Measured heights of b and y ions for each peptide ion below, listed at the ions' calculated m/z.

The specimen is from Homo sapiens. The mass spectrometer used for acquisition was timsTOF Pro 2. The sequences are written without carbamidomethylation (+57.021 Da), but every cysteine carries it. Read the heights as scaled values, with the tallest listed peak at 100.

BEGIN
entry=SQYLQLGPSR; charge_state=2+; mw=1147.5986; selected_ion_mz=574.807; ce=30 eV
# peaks
216.098 (Intensität 10) = b2
359.204 (Intensität 23) = y3
379.161 (Intensität 36) = b3
416.225 (Intensität 100) = y4
492.245 (Intensität 41) = b4
529.309 (Intensität 91) = y5
620.304 (Intensität 22) = b5
657.368 (Intensität 90) = y6
733.388 (Intensität 16) = b6
770.452 (Intensität 58) = y7
790.409 (Intensität 14) = b7
933.515 (Intensität 85) = y8
END

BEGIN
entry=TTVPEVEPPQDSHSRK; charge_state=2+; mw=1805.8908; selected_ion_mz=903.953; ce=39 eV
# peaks
614.337 (Intensität 33) = y5
627.335 (Intensität 56) = b6
729.364 (Intensität 100) = y6
756.377 (Intensität 43) = b7
853.430 (Intensität 14) = b8
1051.528 (Intensität 80) = y9
1078.542 (Intensität 63) = b10
1180.571 (Intensität 13) = y10
1193.568 (Intensität 25) = b11
1505.734 (Intensität 54) = y13
END

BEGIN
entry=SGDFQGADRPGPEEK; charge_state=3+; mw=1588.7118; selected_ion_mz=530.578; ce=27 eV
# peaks
260.088 (Intensität 28) = b3
276.155 (Intensität 36) = y2
407.156 (Intensität 17) = b4
464.230 (Intensität 100) = y8++
499.749 (Intensität 37) = y9++
502.251 (Intensität 47) = y4
528.259 (Intensität 67) = y10++
535.215 (Intensität 15) = b5
559.272 (Intensität 38) = y5
592.289 (Intensität 70) = y11++
656.325 (Intensität 44) = y6
657.789 (Intensität 32) = b13++
665.823 (Intensität 40) = y12++
723.336 (Intensität 92) = y13++
751.847 (Intensität 81) = y14++
812.426 (Intensität 67) = y7
927.453 (Intensität 23) = y8
998.490 (Intensität 8) = y9
1055.512 (Intensität 38) = y10
END

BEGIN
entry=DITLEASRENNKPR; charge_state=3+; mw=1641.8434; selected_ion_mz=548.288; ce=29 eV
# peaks
229.118 (Intensität 4) = b2
272.172 (Intensität 4) = y2
330.166 (Intensität 3) = b3
400.267 (Intensität 3) = y3
443.250 (Intensität 4) = b4
457.252 (Intensität 5) = y7++
500.768 (Intensität 7) = y8++
514.310 (Intensität 4) = y4
536.286 (Intensität 12) = y9++
600.808 (Intensität 45) = y10++
628.353 (Intensität 2) = y5
643.330 (Intensität 2) = b6
657.350 (Intensität 25) = y11++
686.347 (Intensität 6) = b12++
707.873 (Intensität 100) = y12++
757.395 (Intensität 4) = y6
1015.505 (Intensität 1) = b9
1071.565 (Intensität 3) = y9
END

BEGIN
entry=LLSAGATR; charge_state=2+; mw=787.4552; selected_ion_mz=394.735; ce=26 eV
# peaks
227.175 (Intensität 9) = b2
314.207 (Intensität 11) = b3
347.204 (Intensität 7) = y3
385.245 (Intensität 12) = b4
404.225 (Intensität 26) = y4
475.262 (Intensität 14) = y5
513.303 (Intensität 4) = b6
562.294 (Intensität 100) = y6
614.351 (Intensität 10) = b7
675.378 (Intensität 23) = y7
END

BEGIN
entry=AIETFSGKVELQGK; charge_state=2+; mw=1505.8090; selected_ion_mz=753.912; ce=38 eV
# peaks
314.171 (Intensität 37) = b3
332.193 (Intensität 38) = y3
415.219 (Intensität 32) = b4
445.277 (Intensität 28) = y4
562.287 (Intensität 49) = b5
574.320 (Intensität 75) = y5
649.319 (Intensität 42) = b6
673.388 (Intensität 45) = y6
801.483 (Intensität 49) = y7
834.436 (Intensität 8) = b8
858.504 (Intensität 40) = y8
933.504 (Intensität 35) = b9
945.536 (Intensität 20) = y9
1062.547 (Intensität 30) = b10
1092.605 (Intensität 100) = y10
1175.631 (Intensität 7) = b11
1193.652 (Intensität 32) = y11
1303.689 (Intensität 8) = b12
1322.695 (Intensität 29) = y12
END

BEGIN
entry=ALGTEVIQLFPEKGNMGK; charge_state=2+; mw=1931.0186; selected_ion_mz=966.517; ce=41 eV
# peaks
472.240 (Intensität 55) = b5
506.239 (Intensität 87) = y5
571.309 (Intensität 84) = b6
684.393 (Intensität 76) = b7
812.451 (Intensität 53) = b8
860.429 (Intensität 21) = y8
925.535 (Intensität 56) = b9
1007.498 (Intensität 45) = y9
1072.604 (Intensität 56) = b10
1120.582 (Intensität 100) = y10
1248.641 (Intensität 92) = y11
1361.725 (Intensität 45) = y12
1483.816 (Intensität 66) = b14
END

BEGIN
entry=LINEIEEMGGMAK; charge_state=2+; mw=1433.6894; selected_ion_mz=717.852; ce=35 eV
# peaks
218.150 (Intensität 40) = y2
227.175 (Intensität 21) = b2
341.218 (Intensität 73) = b3
349.190 (Intensität 24) = y3
406.212 (Intensität 5) = y4
463.233 (Intensität 52) = y5
470.261 (Intensität 100) = b4
583.345 (Intensität 39) = b5
594.274 (Intensität 25) = y6
712.388 (Intensität 39) = b6
723.316 (Intensität 43) = y7
841.430 (Intensität 27) = b7
852.359 (Intensität 92) = y8
965.443 (Intensität 57) = y9
972.471 (Intensität 31) = b8
1094.486 (Intensität 45) = y10
1208.529 (Intensität 74) = y11
1288.591 (Intensität 12) = b12
1321.613 (Intensität 15) = y12
END

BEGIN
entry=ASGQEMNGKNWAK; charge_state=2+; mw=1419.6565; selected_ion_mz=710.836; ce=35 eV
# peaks
344.156 (Intensität 89) = b4
404.229 (Intensität 40) = y3
473.199 (Intensität 52) = b5
518.272 (Intensität 26) = y4
646.367 (Intensität 79) = y5
703.389 (Intensität 37) = y6
718.282 (Intensität 43) = b7
817.432 (Intensität 72) = y7
903.399 (Intensität 28) = b9
948.472 (Intensität 100) = y8
1017.442 (Intensität 24) = b10
1077.515 (Intensität 44) = y9
1203.521 (Intensität 35) = b11
1205.573 (Intensität 39) = y10
1262.595 (Intensität 35) = y11
END

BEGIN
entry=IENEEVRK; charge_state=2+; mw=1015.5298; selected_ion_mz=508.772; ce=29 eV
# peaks
243.134 (Intensität 9) = b2
303.214 (Intensität 8) = y2
357.177 (Intensität 10) = b3
402.282 (Intensität 6) = y3
486.219 (Intensität 6) = b4
531.325 (Intensität 22) = y4
615.262 (Intensität 3) = b5
660.367 (Intensität 20) = y5
714.330 (Intensität 4) = b6
774.410 (Intensität 100) = y6
870.432 (Intensität 6) = b7
903.453 (Intensität 51) = y7
END

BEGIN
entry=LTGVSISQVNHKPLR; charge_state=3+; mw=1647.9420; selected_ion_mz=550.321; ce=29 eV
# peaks
272.160 (Intensität 5) = b3
325.708 (Intensität 9) = y5++
385.256 (Intensität 13) = y3
432.264 (Intensität 5) = y7++
458.261 (Intensität 10) = b5
496.293 (Intensität 10) = y8++
513.351 (Intensität 11) = y4
539.809 (Intensität 32) = y9++
596.352 (Intensität 22) = y10++
639.867 (Intensität 40) = y11++
650.410 (Intensität 16) = y5
681.380 (Intensität 6) = b13++
689.402 (Intensität 10) = y12++
717.912 (Intensität 100) = y13++
764.453 (Intensität 17) = y6
768.436 (Intensität 44) = y14++
786.436 (Intensität 9) = b8
863.521 (Intensität 4) = y7
991.580 (Intensität 10) = y8
1078.612 (Intensität 7) = y9
1191.696 (Intensität 3) = y10
1278.728 (Intensität 7) = y11
END